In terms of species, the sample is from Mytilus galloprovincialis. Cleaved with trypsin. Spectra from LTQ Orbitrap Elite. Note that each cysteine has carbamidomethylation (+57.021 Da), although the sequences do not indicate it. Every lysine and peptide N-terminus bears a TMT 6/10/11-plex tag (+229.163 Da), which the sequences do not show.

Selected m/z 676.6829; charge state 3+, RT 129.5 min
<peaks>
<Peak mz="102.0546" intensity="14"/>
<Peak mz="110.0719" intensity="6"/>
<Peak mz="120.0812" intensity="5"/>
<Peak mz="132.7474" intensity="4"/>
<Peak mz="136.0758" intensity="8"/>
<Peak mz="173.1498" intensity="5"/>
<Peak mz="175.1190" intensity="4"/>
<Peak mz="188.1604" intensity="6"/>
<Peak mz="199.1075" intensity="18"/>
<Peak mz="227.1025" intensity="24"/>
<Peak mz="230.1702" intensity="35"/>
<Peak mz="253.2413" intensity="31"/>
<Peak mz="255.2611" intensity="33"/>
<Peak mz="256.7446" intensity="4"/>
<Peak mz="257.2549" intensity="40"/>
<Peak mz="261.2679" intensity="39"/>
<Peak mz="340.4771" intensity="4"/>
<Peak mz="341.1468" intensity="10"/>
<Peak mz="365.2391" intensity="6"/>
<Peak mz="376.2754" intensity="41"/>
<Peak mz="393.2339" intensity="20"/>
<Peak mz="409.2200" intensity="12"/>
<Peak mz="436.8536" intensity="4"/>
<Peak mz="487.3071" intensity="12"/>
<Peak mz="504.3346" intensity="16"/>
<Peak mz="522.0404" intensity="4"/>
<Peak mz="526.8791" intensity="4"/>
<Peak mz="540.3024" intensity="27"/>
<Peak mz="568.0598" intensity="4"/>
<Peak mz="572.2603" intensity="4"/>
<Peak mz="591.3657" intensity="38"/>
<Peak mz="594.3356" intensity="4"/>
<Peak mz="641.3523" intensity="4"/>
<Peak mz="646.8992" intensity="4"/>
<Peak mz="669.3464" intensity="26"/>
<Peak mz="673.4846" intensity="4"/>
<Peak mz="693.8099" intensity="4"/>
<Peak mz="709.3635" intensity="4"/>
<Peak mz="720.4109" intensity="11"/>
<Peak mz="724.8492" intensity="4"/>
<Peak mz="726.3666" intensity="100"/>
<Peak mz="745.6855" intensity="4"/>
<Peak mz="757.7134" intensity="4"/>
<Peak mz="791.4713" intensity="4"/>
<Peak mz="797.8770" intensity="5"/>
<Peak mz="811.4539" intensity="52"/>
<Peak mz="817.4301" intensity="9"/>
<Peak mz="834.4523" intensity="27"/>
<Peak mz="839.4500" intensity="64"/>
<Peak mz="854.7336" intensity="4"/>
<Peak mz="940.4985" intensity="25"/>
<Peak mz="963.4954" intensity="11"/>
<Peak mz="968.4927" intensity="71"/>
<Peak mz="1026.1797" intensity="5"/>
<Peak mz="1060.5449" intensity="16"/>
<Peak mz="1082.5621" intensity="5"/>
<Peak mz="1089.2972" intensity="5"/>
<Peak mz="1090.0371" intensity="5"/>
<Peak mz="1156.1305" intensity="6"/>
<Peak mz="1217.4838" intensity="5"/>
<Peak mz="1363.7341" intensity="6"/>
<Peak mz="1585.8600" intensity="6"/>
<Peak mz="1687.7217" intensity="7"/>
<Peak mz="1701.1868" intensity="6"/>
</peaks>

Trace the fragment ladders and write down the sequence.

Precursor: m/z 676.6829; charge: 3+; neutral mass: 2027.027 Da.

Beginning at water plus a proton (19.018), read the y ions from the C-terminus:
y1 376.2754: +357.2576 = K(+229.16)
y2 504.3346: +128.0592 = Q
y3 591.3657: +87.0311 = S
y4 720.4109: +129.0452 = E
y5 834.4523: +114.0414 = N
y6 963.4954: +129.0431 = E
y7 1060.5449: +97.0495 = P
From: last y ion; to: whole peptide (MH+); difference: 967.49 = an unread stretch

b ladder (N-terminus first), start = proton (1.007):
b1 393.2339: +392.2266 = Y with the terminal +229.16
b2 540.3024: +147.0685 = F
b3 669.3464: +129.0440 = E
b4 726.3666: +57.0202 = G
b5 839.4500: +113.0834 = L/I
b6 968.4927: +129.0427 = E

The match is YFEGLEPENESQK (calculated mass 2027.025 Da). Telling L from I takes more than these masses.

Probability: 0.99
Marked peaks:
* 726.37 = b4
* 968.49 = b6
* 839.45 = b5
* 811.45 = a5
* 376.28 = y1
* 591.37 = y3
* 230.17 = tag ion
* 834.45 = y5
* 540.30 = b2
* 669.35 = b3
* 940.50 = a6
* 227.10 = internal EP
* 393.23 = b1
* 199.11 = internal EP-CO
* 504.33 = y2
* 1060.54 = y7
* 102.05 = imm(E)
* 487.31 = y2-NH3
* 409.22 = y5-NH3(2+)
* 963.50 = y6
* 720.41 = y4
* 341.15 = internal PEN
* 817.43 = y5-NH3
* 136.08 = imm(Y)
* 365.24 = a1
* 120.08 = imm(F)
* 641.35 = a3